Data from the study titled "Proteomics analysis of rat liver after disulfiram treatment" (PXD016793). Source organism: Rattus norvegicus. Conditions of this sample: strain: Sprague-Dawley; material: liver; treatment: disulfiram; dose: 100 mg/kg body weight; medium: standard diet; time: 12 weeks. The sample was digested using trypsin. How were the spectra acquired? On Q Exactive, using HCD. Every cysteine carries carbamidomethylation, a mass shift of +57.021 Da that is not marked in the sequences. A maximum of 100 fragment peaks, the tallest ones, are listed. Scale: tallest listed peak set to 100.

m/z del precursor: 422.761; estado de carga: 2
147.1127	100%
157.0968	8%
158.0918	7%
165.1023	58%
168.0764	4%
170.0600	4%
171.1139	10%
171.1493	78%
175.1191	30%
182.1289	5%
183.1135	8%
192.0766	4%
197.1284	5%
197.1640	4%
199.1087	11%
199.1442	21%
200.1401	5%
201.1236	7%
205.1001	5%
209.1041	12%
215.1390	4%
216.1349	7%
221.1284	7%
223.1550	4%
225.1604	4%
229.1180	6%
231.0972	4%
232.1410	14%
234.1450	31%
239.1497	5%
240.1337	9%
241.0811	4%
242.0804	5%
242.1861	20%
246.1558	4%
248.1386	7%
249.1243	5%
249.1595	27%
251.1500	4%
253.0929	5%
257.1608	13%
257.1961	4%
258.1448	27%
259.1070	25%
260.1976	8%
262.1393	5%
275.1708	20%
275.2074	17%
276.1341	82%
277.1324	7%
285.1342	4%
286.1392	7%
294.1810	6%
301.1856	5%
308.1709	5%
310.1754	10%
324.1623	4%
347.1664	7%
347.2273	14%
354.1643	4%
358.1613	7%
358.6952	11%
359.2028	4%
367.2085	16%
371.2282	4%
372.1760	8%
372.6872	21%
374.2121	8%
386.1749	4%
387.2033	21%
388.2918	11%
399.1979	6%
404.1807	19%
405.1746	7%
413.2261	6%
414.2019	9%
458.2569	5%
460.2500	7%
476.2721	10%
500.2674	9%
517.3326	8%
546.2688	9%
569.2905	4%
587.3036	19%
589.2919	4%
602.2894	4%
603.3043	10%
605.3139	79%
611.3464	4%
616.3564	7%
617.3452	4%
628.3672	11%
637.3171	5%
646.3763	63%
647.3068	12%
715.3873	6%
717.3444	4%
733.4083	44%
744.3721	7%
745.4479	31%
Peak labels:
  147.1127 y1
  275.2074 y2
  388.2918 y3
  517.3326 y4
  646.3763 y5
  745.4479 y6
  199.1442 b2
  257.1961 y2-H2O
  628.3672 y5-H2O
  310.1754 b3-H2O
  171.1493 a2
  354.1643 internal EEI-H2O
  358.1613 internal VEE
  371.2282 internal EIK
  372.1760 internal EEI
  500.2674 internal EEIK
Likeliest peptide: VVEEIKK (confidence 99%)
Modifications: none | Molecular formula: C38H69N9O12 | Explained intensity: 28% | Backbone bonds with an ion: 6 of 6 | Protein: 10-formyltetrahydrofolate dehydrogenase (Aldh1l2, A0A8I5ZRH3) | Taxon: Rattus norvegicus | Observed mass: 843.507 Da | Stretches of unproven order: none